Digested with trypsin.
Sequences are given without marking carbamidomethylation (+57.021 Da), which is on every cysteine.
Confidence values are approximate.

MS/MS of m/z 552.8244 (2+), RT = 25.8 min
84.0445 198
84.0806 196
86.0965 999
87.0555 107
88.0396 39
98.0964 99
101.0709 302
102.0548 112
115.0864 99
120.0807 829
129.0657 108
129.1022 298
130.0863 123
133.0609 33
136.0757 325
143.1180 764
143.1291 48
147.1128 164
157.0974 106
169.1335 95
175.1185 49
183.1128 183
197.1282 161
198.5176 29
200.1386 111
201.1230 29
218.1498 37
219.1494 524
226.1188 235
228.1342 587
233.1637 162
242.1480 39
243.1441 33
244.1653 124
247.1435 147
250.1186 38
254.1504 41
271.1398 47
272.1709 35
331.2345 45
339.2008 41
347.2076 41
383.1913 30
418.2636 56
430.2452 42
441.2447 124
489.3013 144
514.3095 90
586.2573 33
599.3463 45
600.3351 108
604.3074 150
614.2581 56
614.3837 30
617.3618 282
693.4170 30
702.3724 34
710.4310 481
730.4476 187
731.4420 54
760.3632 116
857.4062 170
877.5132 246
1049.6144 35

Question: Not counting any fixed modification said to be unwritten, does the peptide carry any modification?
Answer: Nope.

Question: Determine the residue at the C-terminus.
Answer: It is lysine (K).

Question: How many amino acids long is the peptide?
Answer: 11 amino acid residues.

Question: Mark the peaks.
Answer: 84.0445 [imm. Q-NH3]; 84.0806 [imm. K-NH3]; 86.0965 [imm. L/I]; 101.0709 [a2]; 120.0807 [imm. F]; 129.0657 [b2]; 129.1022 [y1-H2O]; 130.0863 [y1-NH3]; 147.1128 [y1]; 200.1386 [a3]; 201.1230 [y2-NH3]; 218.1498 [y2]; 219.1494 [int(VF-CO)]; 228.1342 [b3]; 242.1480 [int(IQ)]; 247.1435 [int(VF)]; 331.2345 [y3]; 418.2636 [y4]; 489.3013 [y5]; 599.3463 [y6-H2O]; 600.3351 [y6-NH3]; 617.3618 [y6]; 730.4476 [y7]; 877.5132 [y8]

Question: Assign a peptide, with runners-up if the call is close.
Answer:
  GAVFIQASLAK [very high]

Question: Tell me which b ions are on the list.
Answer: b2 and b3.